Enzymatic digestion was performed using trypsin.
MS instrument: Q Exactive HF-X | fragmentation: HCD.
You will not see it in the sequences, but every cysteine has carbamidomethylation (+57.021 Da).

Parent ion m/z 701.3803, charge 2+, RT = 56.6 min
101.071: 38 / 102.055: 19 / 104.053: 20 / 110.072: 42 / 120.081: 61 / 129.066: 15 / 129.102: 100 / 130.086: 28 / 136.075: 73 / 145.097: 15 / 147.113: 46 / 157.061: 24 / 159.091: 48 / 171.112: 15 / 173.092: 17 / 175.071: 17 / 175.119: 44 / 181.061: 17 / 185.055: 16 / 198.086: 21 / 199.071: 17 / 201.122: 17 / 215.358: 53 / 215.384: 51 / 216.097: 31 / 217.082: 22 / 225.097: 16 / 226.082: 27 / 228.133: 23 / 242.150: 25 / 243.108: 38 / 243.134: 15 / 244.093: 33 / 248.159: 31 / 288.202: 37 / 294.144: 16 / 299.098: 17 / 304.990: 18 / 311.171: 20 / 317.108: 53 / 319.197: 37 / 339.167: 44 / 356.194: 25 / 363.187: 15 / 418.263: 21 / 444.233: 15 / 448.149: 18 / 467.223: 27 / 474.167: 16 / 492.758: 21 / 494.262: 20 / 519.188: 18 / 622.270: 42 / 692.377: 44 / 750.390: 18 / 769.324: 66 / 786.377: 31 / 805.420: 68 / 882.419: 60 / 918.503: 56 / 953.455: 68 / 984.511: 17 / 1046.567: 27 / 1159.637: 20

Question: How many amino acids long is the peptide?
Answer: Length: 12 residues.

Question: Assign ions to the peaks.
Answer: 147.113: y1, 248.159: y2, 319.197: y3, 418.263: y4, 805.420: y7, 918.503: y8, 1046.567: y9, 1159.637: y10, 243.108: b2, 356.194: b3, 129.102: y1-H2O, 130.086: y1-NH3, 225.097: b2-H2O, 226.082: b2-NH3, 339.167: b3-NH3, 467.223: b4-NH3, 101.071: a1, 692.377: precursor-H2O(2+)

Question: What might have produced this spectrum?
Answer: QNLQICVQVATK (confidence 99%)

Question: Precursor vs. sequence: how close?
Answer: +1.0 ppm, based on a calculated m/z of 701.3796.

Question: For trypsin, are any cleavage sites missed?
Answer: It has none.

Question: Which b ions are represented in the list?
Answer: b2 and b3.